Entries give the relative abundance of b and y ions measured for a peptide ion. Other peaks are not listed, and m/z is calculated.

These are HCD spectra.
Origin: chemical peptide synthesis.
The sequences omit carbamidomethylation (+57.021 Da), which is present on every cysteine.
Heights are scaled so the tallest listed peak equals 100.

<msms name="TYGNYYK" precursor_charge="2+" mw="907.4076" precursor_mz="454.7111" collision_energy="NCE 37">
<mz_values>147.113 265.118 310.176 473.239 587.282 644.304 807.367</mz_values>
<intensity_values>43 10 100 30 10 70 13</intensity_values>
<ion>"y1" "b2" "y2" "y3" "y4" "y5" "y6"</ion>
</msms>

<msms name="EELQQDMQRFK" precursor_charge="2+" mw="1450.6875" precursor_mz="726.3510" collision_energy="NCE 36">
<mz_values>147.113 259.092 294.181 372.177 450.282 476.737 500.235 540.766 578.341 597.308 709.381 824.408 952.467 1080.526 1158.521 1193.609</mz_values>
<intensity_values>8 88 10 9 19 6 5 7 24 11 71 72 100 50 8 24</intensity_values>
<ion>"y1" "b2" "y2" "b3" "y3" "y7++" "b4" "y8++" "y4" "y9++" "y5" "y6" "y7" "y8" "b9" "y9"</ion>
</msms>

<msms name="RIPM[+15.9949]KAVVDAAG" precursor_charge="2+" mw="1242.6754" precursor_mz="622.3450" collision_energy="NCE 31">
<mz_values>147.076 218.114 270.192 333.140 357.210 406.744 432.209 456.278 513.792 549.310 584.829 642.376 713.413 812.481 911.549 974.498 1026.576</mz_values>
<intensity_values>27 13 100 14 16 47 10 43 84 89 59 17 26 44 34 7 17</intensity_values>
<ion>"y2" "y3" "b2" "y4" "b6++" "b7++" "y5" "b8++" "b9++" "b10++" "b11++" "b5" "b6" "b7" "b8" "y10" "b9"</ion>
</msms>

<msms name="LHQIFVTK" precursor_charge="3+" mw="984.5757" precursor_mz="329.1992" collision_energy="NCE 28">
<mz_values>147.113 247.652 248.160 251.150 347.229 379.209 436.753 492.293 494.297 639.361</mz_values>
<intensity_values>42 3 65 56 39 100 2 29 15 5</intensity_values>
<ion>"y1" "y4++" "y2" "b2" "y3" "b3" "y7++" "b4" "y4" "b5"</ion>
</msms>

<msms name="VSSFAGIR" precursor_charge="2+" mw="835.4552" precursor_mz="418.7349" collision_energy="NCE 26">
<mz_values>175.119 187.108 274.140 282.169 325.685 345.224 369.201 416.262 563.330 650.362 737.394</mz_values>
<intensity_values>3 27 1 3 2 17 1 36 24 100 83</intensity_values>
<ion>"y1" "b2" "b3" "y5++" "y6++" "y3" "y7++" "y4" "y5" "y6" "y7"</ion>
</msms>

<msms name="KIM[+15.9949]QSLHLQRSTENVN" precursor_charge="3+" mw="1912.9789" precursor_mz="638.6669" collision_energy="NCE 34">
<mz_values>133.061 232.129 242.186 389.222 427.731 484.273 517.280 548.303 599.302 604.312 626.353 669.869 717.396 720.393 763.390 784.914 836.907 841.936 854.455 891.470 893.449 947.454 1060.538 1197.597</mz_values>
<intensity_values>72 11 5 1 15 2 1 1 2 3 3 2 12 5 2 25 5 100 4 12 3 6 7 1</intensity_values>
<ion>"y1" "y2" "b2" "b3" "b7++" "b8++" "b4" "b9++" "y10++" "b5" "b10++" "b11++" "b6" "b12++" "y13++" "b13++" "y14++" "b14++" "b7" "b15++" "y15++" "y8" "y9" "y10"</ion>
</msms>

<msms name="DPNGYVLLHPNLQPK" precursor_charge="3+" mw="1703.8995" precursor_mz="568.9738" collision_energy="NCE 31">
<mz_values>147.113 213.087 244.166 327.130 348.706 384.151 417.235 473.777 505.259 530.319 579.853 599.351 661.385 689.896 696.404 746.917 833.463 946.547 1059.631</mz_values>
<intensity_values>43 19 64 6 20 12 25 16 3 47 57 10 22 41 100 34 25 10 7</intensity_values>
<ion>"y1" "b2" "y2" "b3" "y6++" "b4" "y7++" "y8++" "b9++" "y9++" "y10++" "y5" "y11++" "y12++" "y6" "y13++" "y7" "y8" "y9"</ion>
</msms>

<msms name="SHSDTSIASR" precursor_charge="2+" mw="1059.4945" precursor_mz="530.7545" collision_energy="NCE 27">
<mz_values>175.119 225.098 262.151 312.130 427.157 487.239 533.304 634.352 749.379 836.411</mz_values>
<intensity_values>9 82 2 8 6 26 5 12 21 100</intensity_values>
<ion>"y1" "b2" "y2" "b3" "b4" "y9++" "y5" "y6" "y7" "y8"</ion>
</msms>